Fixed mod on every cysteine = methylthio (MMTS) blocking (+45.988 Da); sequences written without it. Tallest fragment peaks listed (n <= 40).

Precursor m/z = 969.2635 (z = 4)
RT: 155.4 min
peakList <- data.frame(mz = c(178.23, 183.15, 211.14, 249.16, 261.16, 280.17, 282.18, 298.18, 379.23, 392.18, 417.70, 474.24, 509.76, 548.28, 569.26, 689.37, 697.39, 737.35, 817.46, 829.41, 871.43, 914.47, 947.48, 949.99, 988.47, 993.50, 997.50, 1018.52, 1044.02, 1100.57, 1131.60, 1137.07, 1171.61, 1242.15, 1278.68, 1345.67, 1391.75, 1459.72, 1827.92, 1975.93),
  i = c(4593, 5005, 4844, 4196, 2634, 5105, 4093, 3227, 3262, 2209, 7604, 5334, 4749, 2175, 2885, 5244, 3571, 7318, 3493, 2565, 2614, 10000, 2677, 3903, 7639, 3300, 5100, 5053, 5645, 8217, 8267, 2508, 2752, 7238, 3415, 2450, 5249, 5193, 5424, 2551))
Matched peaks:
- y6, 689.37
- y7, 817.46
- y10, 1100.57
- y11, 1171.61
- y13, 1345.67
- y14, 1459.72
- y18, 1827.92
- y18++, 914.47
- y19++, 949.99
- y20++, 993.50
- y21++, 1044.02
- y23++, 1137.07
- y25++, 1242.15
- b2, 261.16
- b8, 829.41
- b10, 997.50
- b13, 1278.68
- b14, 1391.75
- internal PL-CO, 183.15
- internal PL, 211.14
- internal PLS-H2O, 280.17
- internal APL, 282.18
- internal PLS, 298.18
- internal PAPL, 379.23
- internal PPESSA, 569.26
Proposed peptides:
- IFPPESSAPAPLALPLSVTSAPTAVNSSAPADKPLSNMK: probable, 90%
Modified residues: none | Monoisotopic mass: 3873.0234 Da | Mass error: +0.4 ppm | Share of listed intensity explained: 62% | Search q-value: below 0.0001 | From protein: Poly [ADP-ribose] polymerase (Parp1, Q921K2) | Residues: 357-395 | Taxon: Mus musculus

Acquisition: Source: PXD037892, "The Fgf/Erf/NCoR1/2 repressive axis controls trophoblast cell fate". The origin of the sample is Mus musculus. Conditions of this sample: strain: TSGFP trophoblast stem cell line; material: trophoblast stem cells; genotype: Tbl1x-3xFlag overexpression; treatment: PD0325901; dose: 3 µM; extract: anti-FLAG co-immunoprecipitation of nuclear extract, on-bead digest; method: Orbitrap Fusion Lumos. The proteins were cleaved with trypsin. Precursors were fragmented using HCD.